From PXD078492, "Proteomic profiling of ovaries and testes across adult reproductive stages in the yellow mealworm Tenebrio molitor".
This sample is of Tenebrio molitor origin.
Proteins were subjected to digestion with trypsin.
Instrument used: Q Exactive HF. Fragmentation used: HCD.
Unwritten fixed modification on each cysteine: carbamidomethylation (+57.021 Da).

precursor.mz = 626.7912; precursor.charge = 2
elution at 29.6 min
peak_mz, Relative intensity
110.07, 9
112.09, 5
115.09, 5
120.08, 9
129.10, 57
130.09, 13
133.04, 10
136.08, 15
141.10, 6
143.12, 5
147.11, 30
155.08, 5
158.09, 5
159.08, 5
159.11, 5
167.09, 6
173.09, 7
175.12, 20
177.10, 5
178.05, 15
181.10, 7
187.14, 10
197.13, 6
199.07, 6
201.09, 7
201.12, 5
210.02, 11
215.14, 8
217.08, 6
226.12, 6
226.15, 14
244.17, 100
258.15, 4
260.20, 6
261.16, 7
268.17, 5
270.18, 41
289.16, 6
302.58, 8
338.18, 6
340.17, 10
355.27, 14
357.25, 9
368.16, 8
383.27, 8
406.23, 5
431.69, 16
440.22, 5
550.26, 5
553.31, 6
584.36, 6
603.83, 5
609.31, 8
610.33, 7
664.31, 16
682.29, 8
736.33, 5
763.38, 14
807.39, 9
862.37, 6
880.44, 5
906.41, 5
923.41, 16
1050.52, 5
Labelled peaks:
y1 +K 147.11
y4 +TSA 406.23
y6 +EE 664.31
y7 +V 763.38
y8 +C 923.41
b2 +ES 217.08
y1-H2O 129.10
y1-NH3 130.09
y2-NH3 201.12
b2-H2O 199.07
Imm-C(cam) 133.04
Potential peptides:
#1 ESICVEETSAK | 0.99
Elemental formula: C50H85N13O22S
Precursor mass error: +2.0 ppm
Organism: Tenebrio molitor
Observed mass: 1251.568 Da
Residues the ladder does not order: E1-S2, T8-A10